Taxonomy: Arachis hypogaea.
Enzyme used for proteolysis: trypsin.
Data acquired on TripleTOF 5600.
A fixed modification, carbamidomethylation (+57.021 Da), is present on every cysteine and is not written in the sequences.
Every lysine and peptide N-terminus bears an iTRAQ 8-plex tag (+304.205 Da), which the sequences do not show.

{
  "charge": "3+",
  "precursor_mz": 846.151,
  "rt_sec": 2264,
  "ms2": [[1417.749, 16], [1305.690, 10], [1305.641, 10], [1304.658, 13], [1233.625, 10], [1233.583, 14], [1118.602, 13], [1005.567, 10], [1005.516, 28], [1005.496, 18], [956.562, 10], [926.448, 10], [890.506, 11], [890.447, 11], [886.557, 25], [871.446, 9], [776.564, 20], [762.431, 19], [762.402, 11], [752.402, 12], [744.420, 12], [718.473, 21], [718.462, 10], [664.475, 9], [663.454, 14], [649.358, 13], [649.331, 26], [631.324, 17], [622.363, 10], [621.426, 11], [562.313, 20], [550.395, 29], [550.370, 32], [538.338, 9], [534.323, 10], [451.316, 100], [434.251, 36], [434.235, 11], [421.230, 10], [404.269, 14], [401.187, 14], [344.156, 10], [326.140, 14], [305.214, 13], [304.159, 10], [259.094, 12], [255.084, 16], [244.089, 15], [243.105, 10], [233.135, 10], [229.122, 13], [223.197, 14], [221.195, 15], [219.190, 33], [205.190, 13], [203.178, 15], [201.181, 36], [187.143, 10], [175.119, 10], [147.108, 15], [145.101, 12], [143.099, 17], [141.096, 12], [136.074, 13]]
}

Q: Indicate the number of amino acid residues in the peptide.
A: 17 residues in total.

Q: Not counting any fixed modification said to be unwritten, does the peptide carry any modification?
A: Modifications to report: none.

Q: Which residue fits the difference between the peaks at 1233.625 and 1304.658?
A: The step is 71.033; alanine (A) has residue mass 71.037 and matches it.

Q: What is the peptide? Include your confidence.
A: EQSLQDIDALNQTLIVK
Assignment confidence: near certain
Other candidates: none

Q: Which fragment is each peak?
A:
- tag ion, 305.214
- int NQT, 344.156
- b1, 434.251
- y1, 451.316
- a2, 534.323
- y2, 550.395
- b2, 562.313
- b3-H2O, 631.324
- b3, 649.358
- b4-H2O, 744.420
- b4, 762.431
- y4, 776.564
- b6, 1005.516
- b7, 1118.602
- b8, 1233.625
- b9, 1304.658
- b10, 1417.749